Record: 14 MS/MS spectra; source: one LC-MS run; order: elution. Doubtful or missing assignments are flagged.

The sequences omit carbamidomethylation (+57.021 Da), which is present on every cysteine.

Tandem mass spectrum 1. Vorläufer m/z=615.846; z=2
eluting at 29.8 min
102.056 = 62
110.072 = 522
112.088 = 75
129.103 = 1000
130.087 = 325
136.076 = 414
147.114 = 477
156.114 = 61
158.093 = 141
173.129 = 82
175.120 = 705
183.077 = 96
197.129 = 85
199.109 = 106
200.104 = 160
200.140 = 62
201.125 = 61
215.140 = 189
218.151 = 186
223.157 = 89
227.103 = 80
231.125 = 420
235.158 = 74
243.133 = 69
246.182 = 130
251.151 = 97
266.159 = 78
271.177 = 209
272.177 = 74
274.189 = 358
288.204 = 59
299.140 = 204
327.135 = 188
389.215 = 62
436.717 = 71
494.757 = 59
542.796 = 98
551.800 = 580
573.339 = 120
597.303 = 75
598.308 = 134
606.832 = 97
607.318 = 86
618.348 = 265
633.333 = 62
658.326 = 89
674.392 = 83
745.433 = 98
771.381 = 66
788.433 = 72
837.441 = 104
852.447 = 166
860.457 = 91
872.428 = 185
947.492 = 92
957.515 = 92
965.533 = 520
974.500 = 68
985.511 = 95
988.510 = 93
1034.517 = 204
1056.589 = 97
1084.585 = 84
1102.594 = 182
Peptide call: KHLENVEIVK with a sodium ion in place of a proton (+21.982 Da) (unlocalised) - 90%
Taxon: Candida albicans
Explained peaks: 102.056 E immonium, 110.072 H immonium, 129.103 y1-H2O, 130.087 y1-NH3, 147.114 y1, 246.182 y2, 436.717 b7++, 542.796 b9++, 551.800 y9++, 852.447 y7, 872.428 b7, 957.515 a8, 965.533 y8, 985.511 b8, 1056.589 a9, 1084.585 b9, 1102.594 y9

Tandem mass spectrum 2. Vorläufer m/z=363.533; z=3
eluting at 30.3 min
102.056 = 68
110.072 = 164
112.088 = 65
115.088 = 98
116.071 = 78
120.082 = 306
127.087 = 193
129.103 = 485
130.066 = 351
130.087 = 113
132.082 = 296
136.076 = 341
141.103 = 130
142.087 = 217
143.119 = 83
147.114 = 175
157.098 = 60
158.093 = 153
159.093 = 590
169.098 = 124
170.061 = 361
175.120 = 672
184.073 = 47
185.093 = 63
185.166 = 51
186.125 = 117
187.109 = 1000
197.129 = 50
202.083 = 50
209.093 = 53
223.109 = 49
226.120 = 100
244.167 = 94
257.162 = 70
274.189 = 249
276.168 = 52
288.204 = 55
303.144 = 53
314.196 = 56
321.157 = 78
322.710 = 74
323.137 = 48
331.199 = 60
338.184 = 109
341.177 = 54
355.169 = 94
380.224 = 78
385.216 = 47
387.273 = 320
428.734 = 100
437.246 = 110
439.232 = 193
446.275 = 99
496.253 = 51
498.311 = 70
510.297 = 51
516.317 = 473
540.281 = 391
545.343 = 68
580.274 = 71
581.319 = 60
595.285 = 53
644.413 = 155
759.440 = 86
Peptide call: DVNDKELVR as its M+1 isotope - 99%
Modified residues: none
Bond coverage: 7 of 8
Taxon: Candida albicans
Explained peaks: 102.056 E immonium, 112.088 R-NH3 immonium, 158.093 y1-NH3, 175.120 y1, 187.109 a2, 257.162 y2-NH3, 274.189 y2, 314.196 y5-NH3++, 322.710 y5++, 380.224 y6++, 387.273 y3, 428.734 y7-NH3++, 437.246 y7++, 498.311 y4-H2O, 516.317 y4, 644.413 y5, 759.440 y6

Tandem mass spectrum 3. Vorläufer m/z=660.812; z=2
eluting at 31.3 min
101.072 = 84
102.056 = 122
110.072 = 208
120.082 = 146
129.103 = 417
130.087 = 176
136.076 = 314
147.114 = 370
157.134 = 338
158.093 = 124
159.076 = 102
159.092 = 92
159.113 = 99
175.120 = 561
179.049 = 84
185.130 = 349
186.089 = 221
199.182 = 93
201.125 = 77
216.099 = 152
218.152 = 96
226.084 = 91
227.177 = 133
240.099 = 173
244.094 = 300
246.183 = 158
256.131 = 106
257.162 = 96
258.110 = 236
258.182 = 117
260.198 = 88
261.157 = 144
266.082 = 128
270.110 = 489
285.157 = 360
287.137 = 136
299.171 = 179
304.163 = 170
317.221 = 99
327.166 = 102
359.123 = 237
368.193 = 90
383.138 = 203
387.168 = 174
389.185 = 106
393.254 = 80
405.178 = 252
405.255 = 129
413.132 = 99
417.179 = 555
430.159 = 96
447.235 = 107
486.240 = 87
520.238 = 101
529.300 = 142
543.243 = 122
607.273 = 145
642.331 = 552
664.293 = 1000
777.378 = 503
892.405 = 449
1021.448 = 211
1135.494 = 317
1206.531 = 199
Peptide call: IANEDIGSSEER as its M+1 isotope - 99%
Modified residues: none
Bond coverage: 10 of 11
Taxon: Candida albicans
Explained peaks: 102.056 E immonium, 157.134 a2, 158.093 y1-NH3, 175.120 y1, 185.130 b2, 287.137 y2-NH3, 299.171 b3, 304.163 y2, 359.123 internal NED, 430.159 internal ANED, 520.238 y4, 543.243 b5, 607.273 y5, 664.293 y6, 777.378 y7, 892.405 y8, 1021.448 y9, 1135.494 y10, 1206.531 y11

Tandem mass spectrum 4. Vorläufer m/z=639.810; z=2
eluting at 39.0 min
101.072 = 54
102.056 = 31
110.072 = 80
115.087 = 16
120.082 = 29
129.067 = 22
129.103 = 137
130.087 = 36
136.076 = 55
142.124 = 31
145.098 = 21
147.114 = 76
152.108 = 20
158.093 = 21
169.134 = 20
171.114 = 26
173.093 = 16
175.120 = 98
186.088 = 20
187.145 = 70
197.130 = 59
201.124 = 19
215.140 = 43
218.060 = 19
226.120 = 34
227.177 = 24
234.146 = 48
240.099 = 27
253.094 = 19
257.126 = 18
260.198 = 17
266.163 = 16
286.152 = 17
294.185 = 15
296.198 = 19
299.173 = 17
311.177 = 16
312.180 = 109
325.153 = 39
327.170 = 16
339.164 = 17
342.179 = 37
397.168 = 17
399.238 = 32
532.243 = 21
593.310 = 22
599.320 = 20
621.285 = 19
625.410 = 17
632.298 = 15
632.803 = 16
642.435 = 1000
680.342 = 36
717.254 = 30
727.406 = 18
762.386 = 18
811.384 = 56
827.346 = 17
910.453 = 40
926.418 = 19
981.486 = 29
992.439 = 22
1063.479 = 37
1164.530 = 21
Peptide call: LTADDYHDISK as its M+1 isotope - 99%
Modified residues: none
Bond coverage: 7 of 10
Taxon: Candida albicans
Explained peaks: 110.072 H immonium, 129.103 y1-H2O, 130.087 y1-NH3, 136.076 Y immonium, 147.114 y1, 187.145 a2, 197.130 b2-H2O, 215.140 b2, 234.146 y2, 532.243 y9++, 599.320 y5, 762.386 y6, 992.439 y8, 1063.479 y9, 1164.530 y10

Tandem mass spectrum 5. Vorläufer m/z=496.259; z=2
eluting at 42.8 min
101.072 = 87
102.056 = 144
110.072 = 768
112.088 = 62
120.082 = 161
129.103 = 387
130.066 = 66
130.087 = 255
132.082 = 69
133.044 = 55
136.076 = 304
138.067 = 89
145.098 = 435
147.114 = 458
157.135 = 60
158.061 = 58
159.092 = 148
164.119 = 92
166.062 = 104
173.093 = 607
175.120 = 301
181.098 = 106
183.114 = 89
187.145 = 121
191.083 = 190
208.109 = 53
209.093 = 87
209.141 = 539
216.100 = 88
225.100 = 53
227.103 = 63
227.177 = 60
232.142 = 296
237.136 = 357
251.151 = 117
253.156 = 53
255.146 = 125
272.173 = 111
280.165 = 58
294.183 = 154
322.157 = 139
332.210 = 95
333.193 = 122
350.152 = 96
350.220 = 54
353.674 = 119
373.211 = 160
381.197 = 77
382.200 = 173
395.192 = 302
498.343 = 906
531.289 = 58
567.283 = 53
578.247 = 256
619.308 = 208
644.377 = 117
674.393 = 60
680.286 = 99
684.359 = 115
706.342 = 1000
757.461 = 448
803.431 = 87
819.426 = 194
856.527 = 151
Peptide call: TAIPVDPEK, carrying a sodium ion in place of a proton (+21.982 Da) at an undetermined site - 90%
Taxon: Candida albicans
Explained peaks: 129.103 y1-H2O, 130.087 y1-NH3, 145.098 a2, 147.114 y1, 173.093 b2, 353.674 y6++, 395.192 y3, 706.342 y6, 819.426 y7

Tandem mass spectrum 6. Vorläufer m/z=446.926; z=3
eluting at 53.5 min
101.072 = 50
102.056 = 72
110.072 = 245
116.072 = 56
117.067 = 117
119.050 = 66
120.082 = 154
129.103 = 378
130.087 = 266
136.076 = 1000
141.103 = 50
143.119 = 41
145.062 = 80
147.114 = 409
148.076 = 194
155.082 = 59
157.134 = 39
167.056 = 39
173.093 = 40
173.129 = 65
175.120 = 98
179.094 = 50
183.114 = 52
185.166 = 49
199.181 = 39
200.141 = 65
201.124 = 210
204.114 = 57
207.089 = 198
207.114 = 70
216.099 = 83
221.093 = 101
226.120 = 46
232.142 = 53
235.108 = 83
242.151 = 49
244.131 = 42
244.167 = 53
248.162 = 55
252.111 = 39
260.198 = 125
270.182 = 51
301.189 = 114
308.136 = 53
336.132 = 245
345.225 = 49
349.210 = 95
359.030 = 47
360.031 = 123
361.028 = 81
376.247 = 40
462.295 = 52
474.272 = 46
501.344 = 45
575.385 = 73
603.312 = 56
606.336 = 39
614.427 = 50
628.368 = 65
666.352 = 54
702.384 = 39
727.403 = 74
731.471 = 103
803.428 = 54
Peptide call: GSTNLNHIQIIK as its M+1 isotope - 99%
Modified residues: none
Bond coverage: 6 of 11
Taxon: Candida albicans
Explained peaks: 101.072 Q immonium, 110.072 H immonium, 117.067 a2, 129.103 y1-H2O, 130.087 y1-NH3, 145.062 b2, 147.114 y1, 260.198 y2, 376.247 y6++, 501.344 y4, 614.427 y5

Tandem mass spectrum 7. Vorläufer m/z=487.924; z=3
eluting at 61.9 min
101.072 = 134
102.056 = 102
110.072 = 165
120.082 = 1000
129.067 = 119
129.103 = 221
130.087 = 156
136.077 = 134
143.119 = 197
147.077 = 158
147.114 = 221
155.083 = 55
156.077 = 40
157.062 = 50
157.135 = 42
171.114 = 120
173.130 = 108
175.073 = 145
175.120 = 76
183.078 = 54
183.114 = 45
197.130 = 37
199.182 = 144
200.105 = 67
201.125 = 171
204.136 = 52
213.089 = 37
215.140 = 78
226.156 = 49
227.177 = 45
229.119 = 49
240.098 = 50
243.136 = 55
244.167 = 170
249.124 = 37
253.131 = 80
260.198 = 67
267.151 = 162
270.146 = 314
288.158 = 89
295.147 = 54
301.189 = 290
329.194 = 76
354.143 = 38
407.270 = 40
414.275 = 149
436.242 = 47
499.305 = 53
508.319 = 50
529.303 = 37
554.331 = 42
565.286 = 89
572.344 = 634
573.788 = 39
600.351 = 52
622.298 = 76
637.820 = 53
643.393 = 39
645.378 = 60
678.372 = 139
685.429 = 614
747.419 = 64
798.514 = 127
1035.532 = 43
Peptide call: VAQQNFEHTFLK - 95%
Modified residues: none
Bond coverage: 7 of 11
Taxon: Candida albicans
Peptide ends: one end was not made by the enzyme
Explained peaks: 101.072 Q immonium, 102.056 E immonium, 110.072 H immonium, 120.082 F immonium, 129.103 y1-H2O, 130.087 y1-NH3, 143.119 a2, 147.114 y1, 171.114 b2, 204.136 y3++, 260.198 y2, 407.270 y3, 508.319 y4, 573.788 y9-NH3++, 637.820 y10-NH3++, 645.378 y5, 1035.532 y8

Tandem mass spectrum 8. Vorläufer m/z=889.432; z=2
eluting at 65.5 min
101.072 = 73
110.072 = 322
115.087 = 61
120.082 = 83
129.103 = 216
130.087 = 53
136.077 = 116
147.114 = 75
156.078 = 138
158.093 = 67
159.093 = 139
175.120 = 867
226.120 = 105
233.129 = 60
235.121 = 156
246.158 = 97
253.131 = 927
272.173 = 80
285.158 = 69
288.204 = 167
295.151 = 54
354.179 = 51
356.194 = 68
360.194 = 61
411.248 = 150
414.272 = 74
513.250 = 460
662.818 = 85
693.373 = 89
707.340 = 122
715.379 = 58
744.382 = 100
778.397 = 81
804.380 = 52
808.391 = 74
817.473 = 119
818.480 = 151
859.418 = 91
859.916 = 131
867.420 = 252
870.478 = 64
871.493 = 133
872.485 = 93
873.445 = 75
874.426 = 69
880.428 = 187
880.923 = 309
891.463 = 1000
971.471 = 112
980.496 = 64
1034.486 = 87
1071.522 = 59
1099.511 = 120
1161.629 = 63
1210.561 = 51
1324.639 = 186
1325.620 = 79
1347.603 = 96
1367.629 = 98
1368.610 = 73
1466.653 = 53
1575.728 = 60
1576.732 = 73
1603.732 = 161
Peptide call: IGNAISETPEGFEVHR with a sodium ion in place of a proton (+21.982 Da) (unlocalised) - 90%
Taxon: Candida albicans
Explained peaks: 110.072 H immonium, 120.082 F immonium, 158.093 y1-NH3, 175.120 y1, 285.158 b3, 295.151 y2-NH3, 356.194 b4, 411.248 y3, 513.250 internal FEVH, 707.340 b7, 744.382 y6, 804.380 y14++, 808.391 b8, 880.428 precursor-H2O++, 880.923 precursor-NH3++, 1034.486 b10, 1071.522 y9, 1367.629 b13, 1603.732 b15

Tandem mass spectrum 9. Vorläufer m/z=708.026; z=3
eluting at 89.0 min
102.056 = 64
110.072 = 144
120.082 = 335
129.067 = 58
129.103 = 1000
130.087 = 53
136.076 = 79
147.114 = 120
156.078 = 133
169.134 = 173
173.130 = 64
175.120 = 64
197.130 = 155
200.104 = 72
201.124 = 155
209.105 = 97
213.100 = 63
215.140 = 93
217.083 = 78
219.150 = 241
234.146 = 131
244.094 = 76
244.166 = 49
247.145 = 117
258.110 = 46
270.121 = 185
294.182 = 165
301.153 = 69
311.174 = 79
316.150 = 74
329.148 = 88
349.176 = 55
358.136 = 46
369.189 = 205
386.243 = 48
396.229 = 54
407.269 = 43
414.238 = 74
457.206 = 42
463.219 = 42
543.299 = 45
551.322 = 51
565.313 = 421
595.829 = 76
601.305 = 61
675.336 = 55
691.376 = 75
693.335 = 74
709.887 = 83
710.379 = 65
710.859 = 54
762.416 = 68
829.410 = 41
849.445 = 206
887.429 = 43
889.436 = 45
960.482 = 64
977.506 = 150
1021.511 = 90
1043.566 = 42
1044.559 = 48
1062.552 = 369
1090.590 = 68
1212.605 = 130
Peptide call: FVSEVAGTNPVNENVPVVGGH - 90%
Modified residues: none
Bond coverage: 8 of 20
Taxon: Candida albicans
Peptide ends: one end was not made by the enzyme
Explained peaks: 102.056 E immonium, 110.072 H immonium, 120.082 F immonium, 156.078 y1, 213.100 y2, 219.150 a2, 247.145 b2, 270.121 y3, 311.174 internal NPV, 316.150 internal VSE, 358.136 internal NEN, 369.189 y4, 457.206 internal VNEN, 463.219 b4, 565.313 y6, 887.429 b9-H2O, 1021.511 y10

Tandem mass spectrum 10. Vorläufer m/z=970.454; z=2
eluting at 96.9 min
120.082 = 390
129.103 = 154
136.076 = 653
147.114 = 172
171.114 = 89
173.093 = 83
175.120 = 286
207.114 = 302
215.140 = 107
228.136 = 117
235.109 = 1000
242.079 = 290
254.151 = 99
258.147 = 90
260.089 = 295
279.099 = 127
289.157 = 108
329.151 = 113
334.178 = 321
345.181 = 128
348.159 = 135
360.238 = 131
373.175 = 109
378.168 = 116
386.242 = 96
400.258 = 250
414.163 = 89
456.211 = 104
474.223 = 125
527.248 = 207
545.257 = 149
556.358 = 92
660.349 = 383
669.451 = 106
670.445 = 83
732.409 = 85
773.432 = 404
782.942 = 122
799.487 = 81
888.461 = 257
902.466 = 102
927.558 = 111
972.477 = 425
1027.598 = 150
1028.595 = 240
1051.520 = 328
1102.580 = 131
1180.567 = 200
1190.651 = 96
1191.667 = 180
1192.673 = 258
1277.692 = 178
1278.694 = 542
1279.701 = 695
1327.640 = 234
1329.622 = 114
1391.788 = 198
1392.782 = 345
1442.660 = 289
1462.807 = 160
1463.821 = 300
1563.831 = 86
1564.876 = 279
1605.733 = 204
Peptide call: YAVYDFEYDIGGGEGKR as its M+1 isotope - 99%
Modified residues: none
Bond coverage: 11 of 16
Taxon: Candida albicans
Explained peaks: 120.082 F immonium, 136.076 Y immonium, 175.120 y1, 207.114 a2, 228.136 internal IGG, 235.109 b2, 334.178 b3, 360.238 y3, 378.168 internal VYD, 660.349 y7, 773.432 y8, 888.461 y9, 1051.520 y10, 1180.567 y11, 1327.640 y12, 1442.660 y13, 1605.733 y14

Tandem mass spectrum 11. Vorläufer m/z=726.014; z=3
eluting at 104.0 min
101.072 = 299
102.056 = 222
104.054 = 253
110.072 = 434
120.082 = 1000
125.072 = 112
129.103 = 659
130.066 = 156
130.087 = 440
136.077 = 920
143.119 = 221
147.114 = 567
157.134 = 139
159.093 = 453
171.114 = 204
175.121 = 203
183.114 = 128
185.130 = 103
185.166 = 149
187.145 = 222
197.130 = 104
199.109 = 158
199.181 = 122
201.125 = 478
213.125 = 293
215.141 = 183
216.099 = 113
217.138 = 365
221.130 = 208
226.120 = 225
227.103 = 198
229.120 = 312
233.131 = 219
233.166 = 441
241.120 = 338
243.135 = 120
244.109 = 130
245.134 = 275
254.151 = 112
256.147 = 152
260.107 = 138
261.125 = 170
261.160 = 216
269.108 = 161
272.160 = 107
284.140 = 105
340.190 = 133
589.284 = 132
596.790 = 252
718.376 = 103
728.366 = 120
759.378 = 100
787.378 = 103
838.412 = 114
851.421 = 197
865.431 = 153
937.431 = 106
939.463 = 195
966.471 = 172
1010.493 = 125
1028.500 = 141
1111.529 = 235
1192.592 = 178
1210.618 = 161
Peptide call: YPWGVIEVDNENHNDFVK as its M+1 isotope - 30%
Explained peaks: 102.056 E immonium, 110.072 H immonium, 120.082 F immonium, 129.103 y1-H2O, 130.087 y1-NH3, 136.077 Y immonium, 147.114 y1, 159.093 W immonium, 197.130 y3++, 233.131 a2, 261.125 b2, 759.378 y6

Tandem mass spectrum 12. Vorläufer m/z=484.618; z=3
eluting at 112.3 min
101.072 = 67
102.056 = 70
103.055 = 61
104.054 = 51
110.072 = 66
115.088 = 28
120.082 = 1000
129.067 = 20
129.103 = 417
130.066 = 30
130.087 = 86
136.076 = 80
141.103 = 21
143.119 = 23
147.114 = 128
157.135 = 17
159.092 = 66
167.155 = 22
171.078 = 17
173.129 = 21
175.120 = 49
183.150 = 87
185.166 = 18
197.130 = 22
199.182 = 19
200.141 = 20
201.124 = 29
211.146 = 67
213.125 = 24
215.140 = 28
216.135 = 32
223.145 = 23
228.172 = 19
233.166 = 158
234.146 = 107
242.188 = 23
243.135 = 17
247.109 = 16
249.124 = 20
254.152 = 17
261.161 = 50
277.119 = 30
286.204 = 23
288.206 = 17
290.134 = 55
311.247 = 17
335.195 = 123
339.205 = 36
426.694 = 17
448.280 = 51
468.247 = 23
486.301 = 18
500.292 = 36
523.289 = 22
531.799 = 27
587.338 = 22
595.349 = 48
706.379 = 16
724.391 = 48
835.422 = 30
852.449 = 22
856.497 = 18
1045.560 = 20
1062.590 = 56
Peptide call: FLKPLQEFLTSK as its M+1 isotope - 99%
Modified residues: none
Bond coverage: 9 of 11
Taxon: Candida albicans
Explained peaks: 101.072 Q immonium, 102.056 E immonium, 120.082 F immonium, 129.103 y1-H2O, 130.087 y1-NH3, 147.114 y1, 183.150 internal PL-CO, 197.130 internal LT-H2O, 211.146 internal PL, 215.140 internal LT, 216.135 y2-H2O, 233.166 a2, 234.146 y2, 242.188 internal LK, 249.124 internal EF-CO, 261.161 b2, 277.119 internal EF, 335.195 y3, 339.205 internal PLQ, 448.280 y4, 468.247 internal PLQE, 523.289 y9-NH3++, 531.799 y9++, 587.338 y10-NH3++, 595.349 y5, 706.379 y6-H2O, 724.391 y6, 835.422 y7-NH3, 852.449 y7, 856.497 b7, 1045.560 y9-NH3, 1062.590 y9

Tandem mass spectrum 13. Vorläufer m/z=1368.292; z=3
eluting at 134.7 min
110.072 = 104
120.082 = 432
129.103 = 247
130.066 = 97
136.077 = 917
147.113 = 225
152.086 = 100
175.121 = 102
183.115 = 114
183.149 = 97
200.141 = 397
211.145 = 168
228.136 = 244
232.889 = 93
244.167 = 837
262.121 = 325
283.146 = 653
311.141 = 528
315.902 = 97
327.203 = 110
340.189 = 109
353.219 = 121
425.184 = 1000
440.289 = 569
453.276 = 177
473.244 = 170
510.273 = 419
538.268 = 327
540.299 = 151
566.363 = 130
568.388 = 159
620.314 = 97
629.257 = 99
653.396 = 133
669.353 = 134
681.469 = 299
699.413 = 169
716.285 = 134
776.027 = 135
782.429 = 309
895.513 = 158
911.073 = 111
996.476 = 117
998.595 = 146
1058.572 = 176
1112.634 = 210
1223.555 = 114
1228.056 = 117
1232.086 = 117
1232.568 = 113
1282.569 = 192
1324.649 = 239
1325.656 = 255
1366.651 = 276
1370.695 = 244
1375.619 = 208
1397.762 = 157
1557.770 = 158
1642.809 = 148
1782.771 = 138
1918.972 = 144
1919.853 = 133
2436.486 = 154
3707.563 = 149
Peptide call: YFNIVSDDNGNIWTWGDN[Deamidated]SCGQCGDINTTDLKPVPK as its M+1 isotope - 70%; alternatively YFNIVSDDNGNIWTWGDNSCGQ[Deamidated]CGDINTTDLKPVPK as its M+1 isotope - 15%
Taxon: Candida albicans
Explained peaks (top candidate): 120.082 F immonium, 129.103 y1-H2O, 136.077 Y immonium, 147.113 y1, 200.141 internal NI-CO, 228.136 internal NI, 244.167 y2, 262.121 internal FN, 283.146 a2, 311.141 b2, 327.203 internal NIV, 425.184 b3, 440.289 y4, 510.273 a4, 538.268 b4, 568.388 y5, 620.314 b5-NH3, 681.469 y6, 998.595 y9, 1112.634 y10, 1223.555 y22-NH3++, 1282.569 y23++, 1375.619 y24++, 1397.762 y13, 1782.771 y32++

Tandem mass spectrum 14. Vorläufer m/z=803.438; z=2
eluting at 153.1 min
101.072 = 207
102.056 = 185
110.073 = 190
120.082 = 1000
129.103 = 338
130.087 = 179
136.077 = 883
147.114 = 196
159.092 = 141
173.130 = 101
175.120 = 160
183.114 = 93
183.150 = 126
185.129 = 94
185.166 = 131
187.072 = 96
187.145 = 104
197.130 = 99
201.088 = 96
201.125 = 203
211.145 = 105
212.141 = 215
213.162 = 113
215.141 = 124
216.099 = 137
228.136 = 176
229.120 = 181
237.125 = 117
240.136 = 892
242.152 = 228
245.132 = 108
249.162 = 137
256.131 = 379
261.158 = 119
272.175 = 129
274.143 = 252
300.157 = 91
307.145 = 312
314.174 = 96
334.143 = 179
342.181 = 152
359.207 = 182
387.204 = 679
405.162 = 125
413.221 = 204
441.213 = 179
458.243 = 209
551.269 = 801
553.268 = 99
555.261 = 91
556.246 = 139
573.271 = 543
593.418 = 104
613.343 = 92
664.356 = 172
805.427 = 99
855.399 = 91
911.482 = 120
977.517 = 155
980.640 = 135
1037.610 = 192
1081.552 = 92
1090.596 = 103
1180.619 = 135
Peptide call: SSVLQ[Deamidated]IAEILPFCK - 75%; alternatively SSVLQIAEILPFCK as its M+1 isotope - 15%
Taxon: Candida albicans
Explained peaks (top candidate): 102.056 E immonium, 120.082 F immonium, 129.103 y1-H2O, 130.087 y1-NH3, 147.114 y1, 256.131 b3-H2O, 274.143 b3, 307.145 y2, 314.174 internal Q[Deamidated]IA, 405.162 internal PFC, 551.269 y4, 664.356 y5, 977.517 y8, 1090.596 y9

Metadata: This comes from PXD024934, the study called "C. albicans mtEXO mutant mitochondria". Species sampled: Candida albicans. Experimental condition: material: isolated mitochondria; extract: FASP trypsin digest. The proteins underwent trypsin digestion. The instrument was LTQ Orbitrap Elite, and the fragmentation method was HCD.